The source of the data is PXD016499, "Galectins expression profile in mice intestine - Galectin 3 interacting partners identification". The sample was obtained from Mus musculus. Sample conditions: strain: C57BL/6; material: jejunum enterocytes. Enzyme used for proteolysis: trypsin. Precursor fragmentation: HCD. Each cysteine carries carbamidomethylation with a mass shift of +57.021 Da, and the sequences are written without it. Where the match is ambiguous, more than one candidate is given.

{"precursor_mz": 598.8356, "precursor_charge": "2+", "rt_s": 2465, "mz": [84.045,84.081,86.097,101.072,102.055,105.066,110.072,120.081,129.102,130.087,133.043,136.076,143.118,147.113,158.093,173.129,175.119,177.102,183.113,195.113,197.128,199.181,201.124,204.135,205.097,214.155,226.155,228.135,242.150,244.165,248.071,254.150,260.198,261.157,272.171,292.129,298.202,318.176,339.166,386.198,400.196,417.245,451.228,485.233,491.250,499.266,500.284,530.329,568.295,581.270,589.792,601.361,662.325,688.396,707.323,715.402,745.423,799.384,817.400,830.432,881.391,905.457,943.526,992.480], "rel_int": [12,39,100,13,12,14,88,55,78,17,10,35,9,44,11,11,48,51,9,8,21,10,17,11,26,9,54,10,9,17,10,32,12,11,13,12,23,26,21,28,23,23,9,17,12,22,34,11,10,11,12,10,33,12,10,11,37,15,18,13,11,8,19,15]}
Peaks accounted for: 147.113: y1 +K, 261.157: y2 +N, 500.284: y5 +PAA, 715.402: y7 +SK, 830.432: y8 +D, 943.526: y9 +L, 254.150: b2 +(+26)-NI, 129.102: y1-H2O, 130.087: y1-NH3, 386.198: y4-NH3, 226.155: a2, 84.081: K-NH3 immonium, 86.097: L/I immonium
Candidate: (+26)-NILDSKPAANK (medium, 80%)